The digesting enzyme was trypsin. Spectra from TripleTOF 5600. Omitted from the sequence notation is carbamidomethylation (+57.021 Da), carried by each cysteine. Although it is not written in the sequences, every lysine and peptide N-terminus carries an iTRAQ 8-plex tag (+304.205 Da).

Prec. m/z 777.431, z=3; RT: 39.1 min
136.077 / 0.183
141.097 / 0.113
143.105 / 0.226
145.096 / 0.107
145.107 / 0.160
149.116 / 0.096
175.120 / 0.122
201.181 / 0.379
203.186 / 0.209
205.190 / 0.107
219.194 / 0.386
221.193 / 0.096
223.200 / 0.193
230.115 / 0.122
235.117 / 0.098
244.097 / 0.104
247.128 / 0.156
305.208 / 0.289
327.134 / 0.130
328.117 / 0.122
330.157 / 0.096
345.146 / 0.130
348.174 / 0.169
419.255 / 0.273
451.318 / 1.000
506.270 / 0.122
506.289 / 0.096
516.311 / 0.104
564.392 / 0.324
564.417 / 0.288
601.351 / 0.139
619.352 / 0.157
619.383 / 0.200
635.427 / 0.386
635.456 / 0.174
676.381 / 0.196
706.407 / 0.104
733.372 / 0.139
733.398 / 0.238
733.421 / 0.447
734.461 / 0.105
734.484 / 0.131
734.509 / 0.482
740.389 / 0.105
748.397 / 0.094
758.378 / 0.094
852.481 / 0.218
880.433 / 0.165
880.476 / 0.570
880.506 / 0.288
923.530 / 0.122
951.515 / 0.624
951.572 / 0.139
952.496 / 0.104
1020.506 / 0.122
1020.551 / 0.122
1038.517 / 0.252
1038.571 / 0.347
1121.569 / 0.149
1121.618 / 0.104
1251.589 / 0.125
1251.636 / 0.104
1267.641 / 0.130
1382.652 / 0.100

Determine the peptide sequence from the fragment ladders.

Precursor record: m/z 777.431 | charge 3+ | neutral mass 2329.271 Da.

Reading from the C-terminal end, the y series starts at water plus a proton (19.018):
y1 451.318: +432.300 = K(+304.21)
y2 564.392: +113.074 = L/I
y3 635.427: +71.035 = A
y4 734.509: +99.082 = V
Final y -> MH+: 1595.77 = residues left unassigned

Reading from the N-terminal end, the b series starts at a proton (1.007):
b1 419.255: +418.248 = N with the terminal +304.21
b2 506.289: +87.034 = S
b3 619.383: +113.094 = L/I
b ion 733.421: +114.038 = possibly N, or G + G
b ion 880.476: +147.055 = F
b ion 951.515: +71.039 = A
b ion 1267.641: +316.126 = tentatively C(+57.02) + R, order unknown

Joining the ladders at b 1267.641 and y 734.509: 329.14 = residues left unassigned

Putting the steps together: NSL<gap 114.038>FA<gap 316.126><gap 329.14>VALK. This is not a full sequence. I and L are not distinguished.

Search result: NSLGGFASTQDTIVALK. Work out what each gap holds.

114.038 = GG (calculated 114.043)
316.126 = STQ (calculated 316.138)
329.14 = DTI (calculated 329.159)
The peptide's calculated mass is 2329.310 Da.

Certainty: 90%
Identified fragments:
- 451.318: y(1)
- 564.392: y(2)
- 635.427: y(3)
- 734.509: y(4)
- 419.255: b(1)
- 506.289: b(2)
- 619.383: b(3)
- 676.381: b(4)
- 733.421: b(5)
- 880.476: b(6)
- 951.515: b(7)
- 1038.571: b(8)
- 1267.641: b(10)
- 601.351: b(3)-H2O
- 1020.551: b(8)-H2O
- 1121.569: b(9)-H2O
- 852.481: a(6)
- 923.530: a(7)
- 230.115: int. TQ